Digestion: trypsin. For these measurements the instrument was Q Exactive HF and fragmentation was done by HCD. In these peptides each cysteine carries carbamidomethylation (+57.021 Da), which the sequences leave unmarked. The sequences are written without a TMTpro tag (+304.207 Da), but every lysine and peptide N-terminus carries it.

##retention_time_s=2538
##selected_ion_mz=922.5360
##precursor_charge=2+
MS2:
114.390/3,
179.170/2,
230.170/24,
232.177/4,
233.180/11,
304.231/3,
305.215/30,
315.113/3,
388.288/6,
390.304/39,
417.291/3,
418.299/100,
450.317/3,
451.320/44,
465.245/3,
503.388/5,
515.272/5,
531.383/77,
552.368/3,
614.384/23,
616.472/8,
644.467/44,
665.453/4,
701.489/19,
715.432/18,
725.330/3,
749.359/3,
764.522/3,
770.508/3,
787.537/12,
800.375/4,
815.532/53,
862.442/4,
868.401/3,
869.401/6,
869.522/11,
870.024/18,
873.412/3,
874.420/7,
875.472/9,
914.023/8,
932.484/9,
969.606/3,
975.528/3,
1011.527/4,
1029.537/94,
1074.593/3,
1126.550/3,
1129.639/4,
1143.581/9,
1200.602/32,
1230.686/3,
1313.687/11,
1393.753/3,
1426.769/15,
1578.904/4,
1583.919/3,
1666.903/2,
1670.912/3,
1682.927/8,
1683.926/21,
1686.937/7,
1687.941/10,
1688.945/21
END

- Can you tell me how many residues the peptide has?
  11 amino acid residues.

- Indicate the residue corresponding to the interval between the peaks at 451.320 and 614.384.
  Taking the difference yields 163.064, in agreement with tyrosine (Y), residue mass 163.063.

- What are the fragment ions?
  451.320 [y(1) +K], 614.384 [y(2) +Y], 715.432 [y(3) +T], 932.484 [y(5) +GC], 1029.537 [y(6) +P], 515.272 [y(6) 2+], 1143.581 [y(7) +N], 1200.602 [y(8) +G], 1313.687 [y(9) +I], 1426.769 [y(10) +L], 418.299 [b(1) +I], 531.383 [b(2) +L], 644.467 [b(3) +I], 701.489 [b(4) +G], 815.532 [b(5) +N], 969.606 [b(7) +PG], 1129.639 [b(8) +C], 1230.686 [b(9) +T], 1393.753 [b(10) +Y], 1011.527 [y(6)-H2O], 1126.550 [y(7)-NH3], 390.304 [a(1)], 503.388 [a(2)], 616.472 [a(3)], 787.537 [a(5)], 914.023 [p-NH3 2+], 315.113 [int PGC], 305.215 [cleaved tag]

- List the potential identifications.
  ILIGNPGCTYK
Certainty: 99%
Alternatives: none found

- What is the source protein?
  Alpha-ketoglutarate-dependent dioxygenase FTO (FTO, Q9C0B1), residues 97 to 107.